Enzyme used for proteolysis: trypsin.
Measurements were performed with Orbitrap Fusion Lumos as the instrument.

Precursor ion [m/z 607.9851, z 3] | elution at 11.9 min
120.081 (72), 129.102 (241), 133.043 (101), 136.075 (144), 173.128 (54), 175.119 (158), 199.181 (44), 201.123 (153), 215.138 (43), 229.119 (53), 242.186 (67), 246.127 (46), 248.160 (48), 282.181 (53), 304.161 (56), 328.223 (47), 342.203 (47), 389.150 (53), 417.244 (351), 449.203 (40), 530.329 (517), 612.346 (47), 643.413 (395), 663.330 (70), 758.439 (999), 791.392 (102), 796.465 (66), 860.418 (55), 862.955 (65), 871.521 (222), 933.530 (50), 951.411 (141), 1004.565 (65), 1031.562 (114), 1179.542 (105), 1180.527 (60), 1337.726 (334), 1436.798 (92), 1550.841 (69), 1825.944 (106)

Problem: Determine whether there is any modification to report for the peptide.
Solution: Yep: carbamidomethylation on C7.

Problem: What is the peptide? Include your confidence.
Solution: LKEYEQC[Carbamidomethyl]IDILLER - firm, 98%

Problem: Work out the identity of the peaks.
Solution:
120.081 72 unknown
129.102 241 unknown
133.043 101 imm C(cam)
136.075 144 imm Y
173.128 54 unknown
175.119 158 y1+
199.181 44 unknown
201.123 153 ID-CO internal
215.138 43 unknown
229.119 53 ID internal
242.186 67 b2+
246.127 46 unknown
248.160 48 unknown
282.181 53 unknown
304.161 56 y2+
328.223 47 unknown
342.203 47 IDI internal
389.150 53 C[Carbamidomethyl]ID internal
417.244 351 y3+
449.203 40 unknown
530.329 517 y4+
612.346 47 unknown
643.413 395 y5+
663.330 70 b5+
758.439 999 y6+
791.392 102 b6+
796.465 66 unknown
860.418 55 unknown
862.955 65 unknown
871.521 222 y7+
933.530 50 unknown
951.411 141 unknown
1004.565 65 unknown
1031.562 114 y8+
1179.542 105 b9+
1180.527 60 unknown
1337.726 334 unknown
1436.798 92 unknown
1550.841 69 unknown
1825.944 106 unknown

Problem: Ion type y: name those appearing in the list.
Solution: y1, y2, y3, y4, y5, y6, y7 and y8.

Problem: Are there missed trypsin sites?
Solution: Missed cleavages: 1; C-terminal to K2.

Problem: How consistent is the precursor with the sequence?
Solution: Expected m/z 607.9854; deviation -0.4 ppm.